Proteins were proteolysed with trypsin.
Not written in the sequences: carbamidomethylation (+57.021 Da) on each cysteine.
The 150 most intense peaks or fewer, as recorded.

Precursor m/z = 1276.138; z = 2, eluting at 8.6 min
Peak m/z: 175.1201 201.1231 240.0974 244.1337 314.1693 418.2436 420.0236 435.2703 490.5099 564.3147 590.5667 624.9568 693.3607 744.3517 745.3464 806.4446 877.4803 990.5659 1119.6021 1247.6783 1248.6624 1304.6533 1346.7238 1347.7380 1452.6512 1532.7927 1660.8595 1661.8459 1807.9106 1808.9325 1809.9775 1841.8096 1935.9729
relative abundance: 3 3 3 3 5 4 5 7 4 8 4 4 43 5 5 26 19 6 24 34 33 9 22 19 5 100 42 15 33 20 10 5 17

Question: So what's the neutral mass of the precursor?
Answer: (m/z − 1.00728) × 2 = 2550.261 Da.

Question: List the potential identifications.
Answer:
* AELSSQQFQGEVQELAIEEFLR: 0.99

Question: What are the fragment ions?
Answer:
m/z 1532.7927: y13
m/z 693.3607: y5
m/z 1660.8595: y14
m/z 1247.6783: y10
m/z 1807.9106: y15
m/z 806.4446: y6
m/z 1119.6021: y9
m/z 1346.7238: y11
m/z 1347.7380: y11+i
m/z 877.4803: y7
m/z 1935.9729: y16
m/z 564.3147: y4
m/z 435.2703: y3
m/z 990.5659: y8
m/z 314.1693: b3
m/z 744.3517: b7
m/z 418.2436: y3-NH3
m/z 175.1201: y1
m/z 201.1231: int LS